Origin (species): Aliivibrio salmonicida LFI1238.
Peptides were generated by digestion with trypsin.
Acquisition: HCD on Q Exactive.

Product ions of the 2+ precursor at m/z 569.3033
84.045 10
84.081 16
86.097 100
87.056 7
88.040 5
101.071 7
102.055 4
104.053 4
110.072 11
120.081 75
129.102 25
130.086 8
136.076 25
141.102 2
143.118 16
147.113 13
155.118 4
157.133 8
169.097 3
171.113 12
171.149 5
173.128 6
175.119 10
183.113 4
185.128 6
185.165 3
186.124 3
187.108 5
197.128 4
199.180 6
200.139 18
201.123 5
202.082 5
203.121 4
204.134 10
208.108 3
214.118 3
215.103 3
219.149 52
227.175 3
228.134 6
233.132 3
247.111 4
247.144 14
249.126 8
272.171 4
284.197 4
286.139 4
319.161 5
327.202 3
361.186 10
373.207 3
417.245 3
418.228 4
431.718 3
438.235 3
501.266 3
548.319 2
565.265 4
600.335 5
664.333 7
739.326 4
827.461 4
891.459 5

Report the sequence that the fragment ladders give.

Precursor neutral mass is 1136.592 Da (m/z 569.3033, charge state 2+).

y series, reading in from the C-terminus, initial value water plus a proton (19.018):
y1 147.113: +128.095 = K
y2 204.134: +57.021 = G
y3 319.161: +115.027 = D
y4 418.228: +99.067 = V
y5 565.265: +147.037 = M(+15.99)
y6 664.333: +99.068 = V
y8 891.459: +227.126 = tentatively A + R, or L/I + N, or Q + V, order unknown
Spacing between the final y ion and MH+: 246.14 = tentatively F + V, order unknown

Start at 1.007 (a proton) and follow the b series from the N-terminus:
b2 247.144: +246.137 = tentatively F + V, order unknown
b3 361.186: +114.042 = N

b 361.186 plus y 664.333 differs from the neutral mass plus two protons by 113.09 = L/I

Together the steps give [gap 246.137]NLVM(ox)VDGK, with each open stretch written as its mass. L stands for leucine or isoleucine, which have the same mass.

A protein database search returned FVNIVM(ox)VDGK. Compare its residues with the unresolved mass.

The gap of 246.137 is FV, calculated 246.137.
The whole peptide comes to 1136.590 Da, against 1136.592 measured.

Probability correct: 99%
Ion assignments: 84.081 (Imm-K-NH3); 86.097 (Imm-L/I); 87.056 (Imm-N); 88.040 (Imm-D); 104.053 (Imm-M); 120.081 (Imm-F); 129.102 (y1-H2O); 130.086 (y1-NH3); 147.113 (y1); 186.124 (y2-H2O); 187.108 (y2-NH3); 200.139 (int NI-CO); 204.134 (y2); 214.118 (int VN); 215.103 (int VD); 219.149 (a2); 228.134 (int NI); 247.111 (int VM(ox)); 247.144 (b2); 319.161 (y3); 327.202 (int VNI); 361.186 (b3); 418.228 (y4); 501.266 (y5-CH4SO); 565.265 (y5); 600.335 (y6-CH4SO); 664.333 (y6); 827.461 (y8-CH4SO); 891.459 (y8)